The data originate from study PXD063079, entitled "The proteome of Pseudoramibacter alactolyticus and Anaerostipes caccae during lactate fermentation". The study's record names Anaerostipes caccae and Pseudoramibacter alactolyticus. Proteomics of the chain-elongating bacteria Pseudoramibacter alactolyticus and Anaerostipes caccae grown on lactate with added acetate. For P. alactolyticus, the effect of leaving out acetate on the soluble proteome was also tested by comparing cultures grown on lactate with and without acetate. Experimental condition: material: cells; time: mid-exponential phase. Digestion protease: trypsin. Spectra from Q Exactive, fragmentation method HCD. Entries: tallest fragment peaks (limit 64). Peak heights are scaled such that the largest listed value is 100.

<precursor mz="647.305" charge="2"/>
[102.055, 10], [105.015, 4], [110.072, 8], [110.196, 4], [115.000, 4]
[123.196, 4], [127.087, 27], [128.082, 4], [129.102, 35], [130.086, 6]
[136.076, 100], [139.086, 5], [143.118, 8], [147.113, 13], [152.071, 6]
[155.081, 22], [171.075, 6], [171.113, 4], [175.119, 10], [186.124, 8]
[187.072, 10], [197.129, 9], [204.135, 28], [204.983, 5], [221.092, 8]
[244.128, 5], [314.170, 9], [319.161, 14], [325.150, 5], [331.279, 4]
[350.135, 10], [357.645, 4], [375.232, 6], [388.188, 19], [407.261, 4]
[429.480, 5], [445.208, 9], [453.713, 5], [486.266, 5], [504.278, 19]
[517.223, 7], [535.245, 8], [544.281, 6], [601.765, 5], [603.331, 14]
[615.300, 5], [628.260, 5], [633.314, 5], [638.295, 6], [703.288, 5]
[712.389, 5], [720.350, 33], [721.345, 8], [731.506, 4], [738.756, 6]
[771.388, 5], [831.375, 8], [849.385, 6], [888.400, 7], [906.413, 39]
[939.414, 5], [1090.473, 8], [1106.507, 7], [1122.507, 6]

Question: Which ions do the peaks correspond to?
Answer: 147.113 is y1; 204.135 is y2; 319.161 is y3; 504.278 is y5; 633.314 is y6; 720.350 is y7; 849.385 is y8; 906.413 is y9; 453.713 is y9^2; 535.245 is y10^2; 388.188 is b3; 445.208 is b4; 1090.473 is b10; 129.102 is y1-H2O; 130.086 is y1-NH3; 186.124 is y2-H2O; 486.266 is y5-H2O; 615.300 is y6-H2O; 831.375 is y8-H2O; 888.400 is y9-H2O; 197.129 is a2; 638.295 is prec-H2O^2; 187.072 is internal GE; 221.092 is internal YG; 244.128 is internal KD; 350.135 is internal YGE; 102.055 is immonium E; 136.076 is immonium Y

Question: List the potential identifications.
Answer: {"(-17.03)-QLYGESEGKDGK": "firm, 99%"}

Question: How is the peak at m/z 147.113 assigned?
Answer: For m/z 147.113, the assignment is y1: the last residue (K), charge 1+.

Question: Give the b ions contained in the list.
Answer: b3, b4 and b10.

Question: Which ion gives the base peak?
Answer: The annotation at m/z 136.076 is immonium Y, which stands for the immonium ion of tyrosine.